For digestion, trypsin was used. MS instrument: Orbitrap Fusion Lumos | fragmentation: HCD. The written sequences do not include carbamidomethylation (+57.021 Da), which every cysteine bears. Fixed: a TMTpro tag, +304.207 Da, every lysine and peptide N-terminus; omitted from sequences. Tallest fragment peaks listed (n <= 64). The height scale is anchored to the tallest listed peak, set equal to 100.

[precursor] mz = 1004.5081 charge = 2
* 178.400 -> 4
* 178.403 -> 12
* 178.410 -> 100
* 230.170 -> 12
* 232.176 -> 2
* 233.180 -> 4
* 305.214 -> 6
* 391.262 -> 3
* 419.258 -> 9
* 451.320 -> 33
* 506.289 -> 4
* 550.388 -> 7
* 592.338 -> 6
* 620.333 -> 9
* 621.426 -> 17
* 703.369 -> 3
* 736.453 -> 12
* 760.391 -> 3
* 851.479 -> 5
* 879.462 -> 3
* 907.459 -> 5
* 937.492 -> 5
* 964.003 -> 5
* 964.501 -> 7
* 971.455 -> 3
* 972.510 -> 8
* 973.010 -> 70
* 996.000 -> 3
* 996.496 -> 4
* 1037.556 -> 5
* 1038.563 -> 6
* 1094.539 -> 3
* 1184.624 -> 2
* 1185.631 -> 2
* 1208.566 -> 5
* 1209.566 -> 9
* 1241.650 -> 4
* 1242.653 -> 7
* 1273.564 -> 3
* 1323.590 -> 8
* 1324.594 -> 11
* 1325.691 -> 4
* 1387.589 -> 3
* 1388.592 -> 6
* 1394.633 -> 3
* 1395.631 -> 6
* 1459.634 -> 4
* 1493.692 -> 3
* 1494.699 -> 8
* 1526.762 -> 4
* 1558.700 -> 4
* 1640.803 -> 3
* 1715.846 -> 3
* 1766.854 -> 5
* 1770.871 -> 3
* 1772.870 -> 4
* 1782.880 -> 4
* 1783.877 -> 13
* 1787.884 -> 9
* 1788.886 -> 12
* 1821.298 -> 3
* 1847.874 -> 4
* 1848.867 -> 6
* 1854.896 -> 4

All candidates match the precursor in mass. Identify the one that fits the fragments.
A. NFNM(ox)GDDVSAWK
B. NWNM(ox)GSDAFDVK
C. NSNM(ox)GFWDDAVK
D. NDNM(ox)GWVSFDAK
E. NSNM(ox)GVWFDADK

Candidate C. Matched b and y ions: 2 for A, 3 for B, 13 for C, 2 for D and 6 for E.

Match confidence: 99%
Fragment matches: intact tag 305.21, a1 391.26, b1 419.26, y1 451.32, b2 506.29, y2 550.39, a3 592.34, b3 620.33, y3 621.43, b4-CH4SO 703.37, y4 736.45, b5-CH4SO 760.39, y5 851.48, b6-CH4SO 907.46, b6 971.46, precursor-CH4SO++ 972.51, precursor-NH3++ 996.00, precursor-NH3++ iso1 996.50, y6 1037.56, y6 iso1 1038.56, y7 1184.62, y7 iso1 1185.63, b8-CH4SO 1208.57, y8 1241.65, b9-CH4SO 1323.59, b9-CH4SO iso1 1324.59, b9 1387.59, b10-CH4SO 1394.63, b11-CH4SO 1493.69